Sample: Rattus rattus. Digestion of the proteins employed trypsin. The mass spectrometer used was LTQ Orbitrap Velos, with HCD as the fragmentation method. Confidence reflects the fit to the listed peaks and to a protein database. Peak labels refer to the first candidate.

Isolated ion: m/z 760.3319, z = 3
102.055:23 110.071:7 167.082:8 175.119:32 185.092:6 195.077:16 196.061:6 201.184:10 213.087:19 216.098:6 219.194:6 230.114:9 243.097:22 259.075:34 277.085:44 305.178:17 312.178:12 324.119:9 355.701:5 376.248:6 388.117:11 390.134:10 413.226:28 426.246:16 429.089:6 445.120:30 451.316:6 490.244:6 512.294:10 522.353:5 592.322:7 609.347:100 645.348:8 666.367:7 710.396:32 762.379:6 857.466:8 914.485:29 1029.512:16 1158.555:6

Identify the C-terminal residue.
Arginine, i.e. R.

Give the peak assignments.
175.119 (y1), 312.178 (y2), 413.226 (y3), 512.294 (y4), 609.347 (y5), 305.178 (y5++), 710.396 (y6), 355.701 (y6++), 857.466 (y7), 914.485 (y8), 1029.512 (y9), 1158.555 (y10), 243.097 (b2), 390.134 (b3), 592.322 (y5-NH3), 216.098 (int(NT)), 230.114 (int(TQ)), 259.075 (int(EM(+15.99)-H2O)), 277.085 (int(EM(+15.99))), 102.055 (imm E), 110.071 (imm H)

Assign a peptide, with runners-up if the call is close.
(+42.01)-AEM(+15.99)ETQNTGTEDGFTPVTHR
Assignment confidence: 99%

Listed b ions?
b2 and b3.

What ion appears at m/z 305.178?
m/z 305.178 is due to y5++, that is, the last 5 residues (PVTHR), charge 2+.

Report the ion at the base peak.
The peak at m/z 609.347 comes from y5, that is, the last 5 residues (PVTHR), charge 1+.